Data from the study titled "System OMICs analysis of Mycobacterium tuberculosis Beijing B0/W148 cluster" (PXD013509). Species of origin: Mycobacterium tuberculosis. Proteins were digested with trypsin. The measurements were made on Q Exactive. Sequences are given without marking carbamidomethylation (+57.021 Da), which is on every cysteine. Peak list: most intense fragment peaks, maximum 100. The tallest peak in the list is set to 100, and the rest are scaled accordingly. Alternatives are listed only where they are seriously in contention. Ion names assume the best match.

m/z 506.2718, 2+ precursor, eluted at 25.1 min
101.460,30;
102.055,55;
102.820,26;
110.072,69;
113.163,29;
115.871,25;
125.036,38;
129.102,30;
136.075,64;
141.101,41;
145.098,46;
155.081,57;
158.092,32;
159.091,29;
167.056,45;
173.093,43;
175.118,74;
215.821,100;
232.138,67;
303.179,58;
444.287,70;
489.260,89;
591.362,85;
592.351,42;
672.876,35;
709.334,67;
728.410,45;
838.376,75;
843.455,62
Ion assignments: {"y1 +R": 175.118, "y2 +G": 232.138, "y4 +LV": 444.287, "y5 +F": 591.362, "y6 +H": 728.410, "y7 +D": 843.455, "y1-17": 158.092, "a2": 141.101, "imm H": 110.072}
Proposed peptide: APDHFLVGR 99%
Error: -0.7 ppm | Intensity explained: 36% | Protein match: UPF0336 protein Rv0504c (Rv0504c, P9WFK3) | Species: Mycobacterium tuberculosis | Measured neutral mass: 1010.529 Da | Order not shown by the fragments: A1-P2, L6-V7